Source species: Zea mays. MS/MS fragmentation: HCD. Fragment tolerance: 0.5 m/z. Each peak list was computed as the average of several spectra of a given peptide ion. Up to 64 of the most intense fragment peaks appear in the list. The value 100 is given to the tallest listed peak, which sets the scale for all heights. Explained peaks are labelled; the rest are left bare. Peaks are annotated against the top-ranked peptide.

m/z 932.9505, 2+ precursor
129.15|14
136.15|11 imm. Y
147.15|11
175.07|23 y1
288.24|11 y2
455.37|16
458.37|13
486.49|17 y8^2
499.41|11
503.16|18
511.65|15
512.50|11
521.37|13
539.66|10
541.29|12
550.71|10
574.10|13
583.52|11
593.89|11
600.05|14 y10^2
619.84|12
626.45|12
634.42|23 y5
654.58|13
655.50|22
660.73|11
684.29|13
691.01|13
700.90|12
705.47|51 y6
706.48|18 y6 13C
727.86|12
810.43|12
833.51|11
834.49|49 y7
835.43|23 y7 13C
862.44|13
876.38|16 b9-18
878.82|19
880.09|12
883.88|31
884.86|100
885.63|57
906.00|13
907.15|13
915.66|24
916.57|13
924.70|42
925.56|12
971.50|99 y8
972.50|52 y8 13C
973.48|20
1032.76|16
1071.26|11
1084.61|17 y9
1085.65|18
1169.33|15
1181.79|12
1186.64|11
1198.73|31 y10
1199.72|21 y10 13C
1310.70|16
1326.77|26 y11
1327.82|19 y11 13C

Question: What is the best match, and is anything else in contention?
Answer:
1. GGSSSYQNIHEAQFALR | high

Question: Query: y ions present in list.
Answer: y1, y2, y5, y6, y7, y8, y9, y10 and y11.

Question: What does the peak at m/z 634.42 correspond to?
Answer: For m/z 634.42, the assignment is y5: the last 5 residues (QFALR), charge 1+.